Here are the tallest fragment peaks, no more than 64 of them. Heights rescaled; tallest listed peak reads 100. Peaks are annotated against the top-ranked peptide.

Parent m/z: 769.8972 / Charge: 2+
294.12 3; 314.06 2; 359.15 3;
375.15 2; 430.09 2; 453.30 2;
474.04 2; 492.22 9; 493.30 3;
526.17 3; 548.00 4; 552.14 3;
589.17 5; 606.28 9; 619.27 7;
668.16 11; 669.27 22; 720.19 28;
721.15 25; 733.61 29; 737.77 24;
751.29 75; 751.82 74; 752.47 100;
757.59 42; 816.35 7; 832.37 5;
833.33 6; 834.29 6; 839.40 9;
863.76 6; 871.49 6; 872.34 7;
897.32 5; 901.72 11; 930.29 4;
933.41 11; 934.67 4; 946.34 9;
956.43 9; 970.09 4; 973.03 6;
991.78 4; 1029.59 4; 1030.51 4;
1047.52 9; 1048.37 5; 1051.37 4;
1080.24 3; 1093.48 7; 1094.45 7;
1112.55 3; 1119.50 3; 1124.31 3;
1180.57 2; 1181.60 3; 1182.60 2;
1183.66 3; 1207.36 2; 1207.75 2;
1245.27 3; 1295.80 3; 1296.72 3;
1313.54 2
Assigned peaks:
- y2 +FK, 294.12
- y4 +PT, 492.22
- y5 +N, 606.28
- y7 +NL, 833.33
- y8 +I, 946.34
- y9 +M(+15.99), 1093.48
- b9, 933.41
- b10 +N, 1047.52
- y5-NH3, 589.17
- y7-NH3, 816.35
- b10-H2O, 1029.59
- b10-NH3, 1030.51
- y4 iso1, 493.30
- b10 iso1, 1048.37
Best candidate: SSGTLM(+15.99)INLNPTFK (highly likely)
PTMs: oxidation on M6; Elemental formula: C67H111N17O22S; Precursor error: -0.8 ppm; Species: Saccharomyces cerevisiae; Measured neutral mass: 1537.780 Da; Order taken from the database: S1-L5, N8-L9, P11-T12, F13-K14

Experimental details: Origin (species): Saccharomyces cerevisiae. Sample conditions: material: Rad3-protein A immunoprecipitate (TFIIH) from whole-cell extract; medium: CSM minus leucine; extract: IgG pull-down, TEV elution, trypsin digest. Proteolysis was carried out with trypsin. Which instrument? Orbitrap Eclipse. Fragments were measured at unit resolution, so match them within 0.5 m/z.